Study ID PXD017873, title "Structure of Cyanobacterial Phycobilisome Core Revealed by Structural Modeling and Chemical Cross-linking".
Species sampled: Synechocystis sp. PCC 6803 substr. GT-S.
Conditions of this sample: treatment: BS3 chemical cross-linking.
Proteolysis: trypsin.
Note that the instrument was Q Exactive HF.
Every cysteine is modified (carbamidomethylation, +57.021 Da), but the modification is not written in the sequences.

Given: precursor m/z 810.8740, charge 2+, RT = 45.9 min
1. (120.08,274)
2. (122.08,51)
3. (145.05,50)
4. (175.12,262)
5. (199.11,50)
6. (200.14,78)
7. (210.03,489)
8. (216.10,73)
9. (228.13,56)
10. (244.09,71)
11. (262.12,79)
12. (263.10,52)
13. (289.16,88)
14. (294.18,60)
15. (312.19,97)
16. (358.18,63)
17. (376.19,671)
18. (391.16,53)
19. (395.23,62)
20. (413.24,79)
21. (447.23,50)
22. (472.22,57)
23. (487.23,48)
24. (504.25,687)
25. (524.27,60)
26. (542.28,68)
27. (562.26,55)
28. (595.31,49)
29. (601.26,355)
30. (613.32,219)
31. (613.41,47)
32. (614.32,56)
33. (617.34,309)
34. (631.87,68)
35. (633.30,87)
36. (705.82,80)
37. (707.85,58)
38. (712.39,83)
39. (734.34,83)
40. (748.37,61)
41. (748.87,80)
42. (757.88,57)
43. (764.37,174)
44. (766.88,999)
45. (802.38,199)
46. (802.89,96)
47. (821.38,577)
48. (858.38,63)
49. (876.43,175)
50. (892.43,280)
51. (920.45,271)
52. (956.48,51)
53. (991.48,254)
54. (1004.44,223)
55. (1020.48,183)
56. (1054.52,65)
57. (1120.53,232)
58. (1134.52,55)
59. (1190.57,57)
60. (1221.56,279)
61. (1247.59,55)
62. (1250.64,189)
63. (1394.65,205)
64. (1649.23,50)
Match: [-17.0265]-QVFNEQQM[+15.9949]IQSNR
Confidence: almost certain, 99%
Chemical formula: C67H105N21O24S
Precursor mass error: -1.7 ppm
Cleavages seen: 11 of 12
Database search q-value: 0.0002
Organism: Synechocystis sp.
Ions assigned:
1. (120.08,274) [Imm-F]
2. (122.08,51) [?]
3. (145.05,50) [?]
4. (175.12,262) [y1]
5. (199.11,50) [?]
6. (200.14,78) [?]
7. (210.03,489) [?]
8. (216.10,73) [?]
9. (228.13,56) [?]
10. (244.09,71) [?]
11. (262.12,79) [?]
12. (263.10,52) [?]
13. (289.16,88) [y2]
14. (294.18,60) [?]
15. (312.19,97) [?]
16. (358.18,63) [b3]
17. (376.19,671) [y3]
18. (391.16,53) [FNE internal]
19. (395.23,62) [?]
20. (413.24,79) [?]
21. (447.23,50) [?]
22. (472.22,57) [b4]
23. (487.23,48) [y4-NH3]
24. (504.25,687) [y4]
25. (524.27,60) [?]
26. (542.28,68) [?]
27. (562.26,55) [?]
28. (595.31,49) [?]
29. (601.26,355) [b5]
30. (613.32,219) [?]
31. (613.41,47) [?]
32. (614.32,56) [?]
33. (617.34,309) [y5]
34. (631.87,68) [?]
35. (633.30,87) [?]
36. (705.82,80) [y11²⁺]
37. (707.85,58) [?]
38. (712.39,83) [?]
39. (734.34,83) [?]
40. (748.37,61) [?]
41. (748.87,80) [?]
42. (757.88,57) [?]
43. (764.37,174) [y6]
44. (766.88,999) [?]
45. (802.38,199) [?]
46. (802.89,96) [?]
47. (821.38,577) [?]
48. (858.38,63) [?]
49. (876.43,175) [?]
50. (892.43,280) [y7]
51. (920.45,271) [?]
52. (956.48,51) [y8-CH4SO]
53. (991.48,254) [?]
54. (1004.44,223) [?]
55. (1020.48,183) [y8]
56. (1054.52,65) [?]
57. (1120.53,232) [?]
58. (1134.52,55) [?]
59. (1190.57,57) [?]
60. (1221.56,279) [?]
61. (1247.59,55) [?]
62. (1250.64,189) [?]
63. (1394.65,205) [?]
64. (1649.23,50) [?]